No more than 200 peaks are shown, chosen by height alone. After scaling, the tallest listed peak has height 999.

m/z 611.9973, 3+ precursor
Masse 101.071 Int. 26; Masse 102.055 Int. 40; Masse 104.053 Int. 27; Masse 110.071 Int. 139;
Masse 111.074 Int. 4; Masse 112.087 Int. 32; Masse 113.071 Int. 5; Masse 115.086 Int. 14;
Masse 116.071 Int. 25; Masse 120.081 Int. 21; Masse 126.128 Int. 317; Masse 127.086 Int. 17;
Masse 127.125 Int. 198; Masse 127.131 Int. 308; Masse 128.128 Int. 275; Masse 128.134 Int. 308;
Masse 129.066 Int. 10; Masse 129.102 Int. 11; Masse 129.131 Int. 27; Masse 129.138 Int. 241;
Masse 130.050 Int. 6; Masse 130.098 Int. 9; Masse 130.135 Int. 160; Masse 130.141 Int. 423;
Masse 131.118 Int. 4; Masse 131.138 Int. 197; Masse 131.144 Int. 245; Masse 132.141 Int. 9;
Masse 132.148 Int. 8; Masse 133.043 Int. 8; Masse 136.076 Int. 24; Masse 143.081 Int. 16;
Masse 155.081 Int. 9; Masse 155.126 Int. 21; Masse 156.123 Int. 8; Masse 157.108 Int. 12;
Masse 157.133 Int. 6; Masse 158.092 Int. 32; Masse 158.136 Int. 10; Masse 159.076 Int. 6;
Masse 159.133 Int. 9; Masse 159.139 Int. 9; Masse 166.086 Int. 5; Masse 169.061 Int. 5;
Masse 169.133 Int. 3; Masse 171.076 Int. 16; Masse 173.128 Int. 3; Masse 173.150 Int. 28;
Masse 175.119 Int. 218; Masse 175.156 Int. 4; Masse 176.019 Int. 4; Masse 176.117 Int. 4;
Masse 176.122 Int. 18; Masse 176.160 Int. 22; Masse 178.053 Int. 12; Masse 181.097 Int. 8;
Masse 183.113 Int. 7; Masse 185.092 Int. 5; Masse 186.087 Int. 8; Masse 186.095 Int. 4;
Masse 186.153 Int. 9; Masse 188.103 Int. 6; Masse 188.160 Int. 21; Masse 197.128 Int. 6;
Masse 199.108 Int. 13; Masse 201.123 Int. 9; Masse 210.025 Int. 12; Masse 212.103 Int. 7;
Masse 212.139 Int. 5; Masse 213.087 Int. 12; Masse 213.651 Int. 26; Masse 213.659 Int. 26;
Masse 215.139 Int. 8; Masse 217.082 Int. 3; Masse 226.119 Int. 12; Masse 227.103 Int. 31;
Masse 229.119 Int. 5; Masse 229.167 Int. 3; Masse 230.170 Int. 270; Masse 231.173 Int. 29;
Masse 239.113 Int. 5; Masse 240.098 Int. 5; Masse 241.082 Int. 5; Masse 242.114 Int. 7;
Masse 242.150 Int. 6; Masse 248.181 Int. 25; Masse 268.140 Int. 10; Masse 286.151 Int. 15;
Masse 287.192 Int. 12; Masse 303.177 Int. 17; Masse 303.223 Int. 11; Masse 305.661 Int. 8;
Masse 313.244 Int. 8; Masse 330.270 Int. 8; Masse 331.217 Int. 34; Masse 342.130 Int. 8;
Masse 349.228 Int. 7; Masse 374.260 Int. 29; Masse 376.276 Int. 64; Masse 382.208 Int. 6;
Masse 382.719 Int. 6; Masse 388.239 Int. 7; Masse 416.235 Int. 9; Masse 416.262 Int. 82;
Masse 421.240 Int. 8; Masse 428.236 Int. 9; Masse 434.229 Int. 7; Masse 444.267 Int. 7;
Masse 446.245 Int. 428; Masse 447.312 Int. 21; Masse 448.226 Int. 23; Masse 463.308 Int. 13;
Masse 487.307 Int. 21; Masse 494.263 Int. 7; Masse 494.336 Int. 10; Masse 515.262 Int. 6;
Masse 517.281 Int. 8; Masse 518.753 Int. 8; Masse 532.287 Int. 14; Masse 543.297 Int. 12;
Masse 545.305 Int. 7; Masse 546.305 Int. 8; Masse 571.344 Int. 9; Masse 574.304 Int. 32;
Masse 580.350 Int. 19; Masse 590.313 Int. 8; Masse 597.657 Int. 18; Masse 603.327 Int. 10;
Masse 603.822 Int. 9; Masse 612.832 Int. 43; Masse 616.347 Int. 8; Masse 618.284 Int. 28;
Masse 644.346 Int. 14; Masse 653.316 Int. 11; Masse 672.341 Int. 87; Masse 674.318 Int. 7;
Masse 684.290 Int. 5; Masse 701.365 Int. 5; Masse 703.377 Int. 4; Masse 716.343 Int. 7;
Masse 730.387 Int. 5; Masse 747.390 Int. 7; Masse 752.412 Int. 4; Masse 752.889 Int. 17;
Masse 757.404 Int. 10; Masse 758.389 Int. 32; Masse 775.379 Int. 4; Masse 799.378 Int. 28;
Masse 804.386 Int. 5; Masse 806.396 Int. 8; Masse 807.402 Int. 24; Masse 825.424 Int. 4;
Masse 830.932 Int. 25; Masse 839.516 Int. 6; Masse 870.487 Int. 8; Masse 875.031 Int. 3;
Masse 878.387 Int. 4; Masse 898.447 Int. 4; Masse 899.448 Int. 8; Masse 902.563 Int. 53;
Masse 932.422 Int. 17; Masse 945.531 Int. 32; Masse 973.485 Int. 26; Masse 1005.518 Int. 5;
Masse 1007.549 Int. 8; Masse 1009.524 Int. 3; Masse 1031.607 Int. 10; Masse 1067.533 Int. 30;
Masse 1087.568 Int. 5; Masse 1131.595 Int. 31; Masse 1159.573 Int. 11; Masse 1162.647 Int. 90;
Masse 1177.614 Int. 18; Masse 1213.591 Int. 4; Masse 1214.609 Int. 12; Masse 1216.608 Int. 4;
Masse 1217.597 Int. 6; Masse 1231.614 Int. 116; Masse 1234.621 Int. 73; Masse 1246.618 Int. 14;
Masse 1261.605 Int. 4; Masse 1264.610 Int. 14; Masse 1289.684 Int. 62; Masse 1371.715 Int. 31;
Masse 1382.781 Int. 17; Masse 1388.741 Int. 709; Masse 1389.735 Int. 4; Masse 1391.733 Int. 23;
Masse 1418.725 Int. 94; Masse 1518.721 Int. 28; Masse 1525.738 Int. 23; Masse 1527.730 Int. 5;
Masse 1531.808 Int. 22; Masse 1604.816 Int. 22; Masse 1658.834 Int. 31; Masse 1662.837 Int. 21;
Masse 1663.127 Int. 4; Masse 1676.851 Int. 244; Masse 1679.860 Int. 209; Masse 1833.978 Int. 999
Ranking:
1. (tmt)-TDPEMEK(tmt)ELQR - 99%
Modified residues: a TMT 6/10/11-plex tag on the N-terminus and a TMT 6/10/11-plex tag on K7 | Elemental formula: C72[13C]8H134N18[15N]2O26S | Precursor error: -0.4 ppm | Observed mass: 1832.970 Da | Order not shown by the fragments: none
Ions assigned: Imm-Q = 101.071, Imm-E = 102.055, Imm-M = 104.053, Imm-R-NH3 = 112.087, tag reporter = 126.128, tag reporter = 127.125, tag reporter = 127.131, tag reporter = 128.128, tag reporter = 128.134, tag reporter = 129.131, tag reporter = 129.138, tag reporter = 130.135, tag reporter = 130.141, tag reporter = 131.138, tag reporter = 131.144, tag reporter isotope = 132.141, tag reporter isotope = 132.148, y1-H2O+ = 157.108, y1-NH3+ = 158.092, y1+ = 175.119, cleaved tag = 230.170, cleaved tag isotope = 231.173, y2-NH3+ = 286.151, y2+ = 303.177, a1+ = 303.223, b1+ = 331.217, DPE internal = 342.130, y3+ = 416.262, b2-H2O+ = 428.236, b2+ = 446.245, b3+ = 543.297, y4+ = 545.305, EK(tmt)E internal = 616.347, a4+ = 644.346, b4+ = 672.341, EMEK(tmt) internal = 747.390, b9-H2O++ = 757.404, y5+ = 902.563, b6+ = 932.422, PEMEK(tmt)E internal = 973.485, y6+ = 1031.607, y7+ = 1162.647, b7+ = 1289.684, y9-NH3+ = 1371.715, y9+ = 1388.741, y9+ isotope = 1389.735, b8+ = 1418.725, b9+ = 1531.808, prec+ = 1833.978

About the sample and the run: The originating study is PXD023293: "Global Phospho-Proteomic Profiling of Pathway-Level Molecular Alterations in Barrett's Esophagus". organism=Homo sapiens. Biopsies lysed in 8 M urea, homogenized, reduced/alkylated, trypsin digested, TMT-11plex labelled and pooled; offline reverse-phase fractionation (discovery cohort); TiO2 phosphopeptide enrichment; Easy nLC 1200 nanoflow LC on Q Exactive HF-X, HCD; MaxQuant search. Sample conditions: material: esophageal biopsy; multiplexed: Barrett's esophagus, paired adjacent normal and non-Barrett's control biopsies. Proteins were subjected to digestion with trypsin. Instrument | Q Exactive HF-X. These are deconvoluted peaks, so an ion of higher charge, the precursor included, can appear at its 1+ m/z.